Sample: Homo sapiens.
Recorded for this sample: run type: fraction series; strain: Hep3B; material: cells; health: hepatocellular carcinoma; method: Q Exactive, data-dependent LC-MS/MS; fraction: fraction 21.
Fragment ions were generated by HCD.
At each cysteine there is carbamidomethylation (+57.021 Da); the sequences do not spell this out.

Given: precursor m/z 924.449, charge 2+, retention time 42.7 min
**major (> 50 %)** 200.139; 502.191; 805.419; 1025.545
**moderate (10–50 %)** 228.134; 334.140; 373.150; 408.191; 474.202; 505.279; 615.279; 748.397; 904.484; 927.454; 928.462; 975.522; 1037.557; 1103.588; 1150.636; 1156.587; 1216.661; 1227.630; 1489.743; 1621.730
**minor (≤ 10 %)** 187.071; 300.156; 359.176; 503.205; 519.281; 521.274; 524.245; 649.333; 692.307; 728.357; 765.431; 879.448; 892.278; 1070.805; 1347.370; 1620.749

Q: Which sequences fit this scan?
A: NIMDFAMPYFIQVMK
Certainty: near certain

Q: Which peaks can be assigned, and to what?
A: 200.139 is a2; 1025.545 is y8; 228.134 is b2; 408.191 is internal PYF; 1156.587 is y9; 474.202 is b4; 334.140 is internal DFA; 505.279 is y4; 1489.743 is y12; 748.397 is y6-NH3; 1227.630 is y10; 692.307 is b6; 521.274 is internal PYFI; 649.333 is internal PYFIQ; 1620.749 is y13; 359.176 is b3; 765.431 is y6

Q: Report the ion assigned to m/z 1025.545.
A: The signal at m/z 1025.545 corresponds to y8, namely the last 8 residues (PYFIQVMK), charge 1+.